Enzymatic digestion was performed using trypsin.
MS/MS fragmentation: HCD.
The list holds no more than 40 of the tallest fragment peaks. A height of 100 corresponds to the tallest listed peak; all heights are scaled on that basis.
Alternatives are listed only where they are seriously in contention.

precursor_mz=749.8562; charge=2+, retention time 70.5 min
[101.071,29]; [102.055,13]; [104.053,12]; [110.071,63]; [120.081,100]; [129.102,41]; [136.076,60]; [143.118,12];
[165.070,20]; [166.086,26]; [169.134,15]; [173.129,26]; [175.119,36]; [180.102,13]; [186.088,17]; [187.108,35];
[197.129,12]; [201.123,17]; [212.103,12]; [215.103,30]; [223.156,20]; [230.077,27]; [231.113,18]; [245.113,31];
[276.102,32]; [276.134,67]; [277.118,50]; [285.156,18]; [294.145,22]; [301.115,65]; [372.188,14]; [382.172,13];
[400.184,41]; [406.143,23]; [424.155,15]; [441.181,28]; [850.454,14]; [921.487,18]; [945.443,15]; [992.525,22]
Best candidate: VDGGAVANNFLM[+15.9949]QF - high
Mods: oxidation on M12; Calculated mass: 1497.6922 Da; Error: +3.8 ppm; Intensity explained: 55%; Bonds covered: 6 of 13; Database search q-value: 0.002; Neutral mass: 1497.698 Da; Residues the ladder does not order: V1-D2, G3-A5, V6-F10
Fragment assignments:
mz,ion
101.07,imm. Q
104.05,imm. M
120.08,imm. F
166.09,y(1)
186.09,GGA internal
187.11,a(2)
215.10,b(2)
230.08,DGG internal
276.13,y(2)-H2O
277.12,y(2)-NH3
285.16,VAN internal
294.15,y(2)
301.12,DGGA internal
372.19,a(5)
382.17,b(5)-H2O
400.18,b(5)
424.16,y(3)-NH3
441.18,y(3)
945.44,b(10)